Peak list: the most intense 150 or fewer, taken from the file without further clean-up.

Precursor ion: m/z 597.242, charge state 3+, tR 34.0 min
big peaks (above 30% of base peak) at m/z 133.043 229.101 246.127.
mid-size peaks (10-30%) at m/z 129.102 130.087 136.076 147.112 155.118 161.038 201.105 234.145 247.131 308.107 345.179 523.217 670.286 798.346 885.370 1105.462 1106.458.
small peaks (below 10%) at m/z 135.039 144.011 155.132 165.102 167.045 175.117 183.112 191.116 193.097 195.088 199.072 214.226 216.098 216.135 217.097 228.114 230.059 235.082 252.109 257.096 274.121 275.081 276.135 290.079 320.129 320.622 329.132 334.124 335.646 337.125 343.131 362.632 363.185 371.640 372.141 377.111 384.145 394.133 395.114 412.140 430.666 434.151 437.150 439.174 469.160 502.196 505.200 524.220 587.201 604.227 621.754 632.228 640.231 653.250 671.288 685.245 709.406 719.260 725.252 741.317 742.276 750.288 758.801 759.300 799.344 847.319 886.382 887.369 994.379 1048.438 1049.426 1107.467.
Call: C[Carbamidomethyl]LC[Carbamidomethyl]NHGYSGAFC[Carbamidomethyl]ESK (prob. 99%)
Molecular formula: C73H108N22O25S3; Theoretical neutral mass: 1788.7018 Da; Species: Dreissena polymorpha; Order not shown by the fragments: C1-L2, N4-H5
Interpreted peaks:
y1-18	129.10
y1-17	130.09
a1	133.04
immonium Y	136.08
y1	147.11
int. HG	195.09
int. SGA	216.10
y2-18	216.14
y2	234.15
a2	246.13
a2+i	247.13
int. NH	252.11
b2	274.12
int. C[Carbamidomethyl]N	275.08
int. GAF	276.14
int. C[Carbamidomethyl]E	290.08
int. FC[Carbamidomethyl]	308.11
b5-18(2+)	334.12
y5(2+)	335.65
b5(2+)	343.13
y3-18	345.18
b6-18(2+)	362.63
y3	363.19
b6(2+)	371.64
b6(2+)+i	372.14
int. C[Carbamidomethyl]ES	377.11
int. C[Carbamidomethyl]NH	412.14
b3	434.15
int. FC[Carbamidomethyl]E	437.15
int. C[Carbamidomethyl]NHG	469.16
y4-18	505.20
y4	523.22
y4+i	524.22
y5-17	653.25
y5	670.29
y5+i	671.29
b5	685.25
b6-17	725.25
y6	741.32
b6	742.28
y13-17(2+)	750.29
y13(2+)	758.80
y13(2+)+i	759.30
y7	798.35
y7+i	799.34
y8	885.37
y9	1048.44
y10	1105.46
y10+i	1106.46
y10+2i	1107.47

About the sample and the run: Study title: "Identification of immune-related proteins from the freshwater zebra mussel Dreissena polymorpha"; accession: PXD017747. The sample material stems from Dreissena polymorpha. Proteins were subjected to digestion with trypsin. MS/MS acquired on Q Exactive HF.